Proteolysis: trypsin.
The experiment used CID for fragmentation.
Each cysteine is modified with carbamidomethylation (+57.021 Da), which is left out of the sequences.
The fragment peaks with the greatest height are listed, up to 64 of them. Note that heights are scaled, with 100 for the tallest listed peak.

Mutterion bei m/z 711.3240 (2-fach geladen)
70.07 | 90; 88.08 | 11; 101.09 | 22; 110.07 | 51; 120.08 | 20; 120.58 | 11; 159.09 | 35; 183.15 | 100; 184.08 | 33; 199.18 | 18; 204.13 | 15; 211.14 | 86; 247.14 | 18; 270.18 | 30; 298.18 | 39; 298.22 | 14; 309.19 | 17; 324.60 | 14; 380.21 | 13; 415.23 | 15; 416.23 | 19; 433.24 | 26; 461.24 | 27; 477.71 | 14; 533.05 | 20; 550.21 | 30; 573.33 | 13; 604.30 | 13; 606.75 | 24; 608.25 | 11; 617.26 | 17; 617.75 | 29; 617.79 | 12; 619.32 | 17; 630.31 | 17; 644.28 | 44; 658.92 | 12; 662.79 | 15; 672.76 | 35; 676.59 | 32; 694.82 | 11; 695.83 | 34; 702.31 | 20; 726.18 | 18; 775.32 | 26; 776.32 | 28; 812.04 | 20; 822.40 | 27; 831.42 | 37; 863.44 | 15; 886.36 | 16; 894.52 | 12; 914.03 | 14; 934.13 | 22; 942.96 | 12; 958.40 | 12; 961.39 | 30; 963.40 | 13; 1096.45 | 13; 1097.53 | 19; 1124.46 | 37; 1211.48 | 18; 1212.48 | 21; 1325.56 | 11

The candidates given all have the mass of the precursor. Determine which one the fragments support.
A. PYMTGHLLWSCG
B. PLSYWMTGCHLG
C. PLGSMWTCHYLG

B. Tally of matched b and y ions: 1 for A, 11 for B and 4 for C.

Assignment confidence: 0.99
Fragment ions: 70.07: immonium P | 110.07: immonium H | 159.09: immonium W | 183.15: a2 | 211.14: b2 | 270.18: a3 | 298.18: b3 | 461.24: b4 | 608.25: b10-18^2+ | 617.26: b10^2+ | 644.28: y6 | 662.79: y11^2+ | 702.31: parent-18^2+ | 775.32: y7 | 961.39: y8 | 1096.45: b9 | 1124.46: y9 | 1211.48: y10 | 1212.48: y10 M+1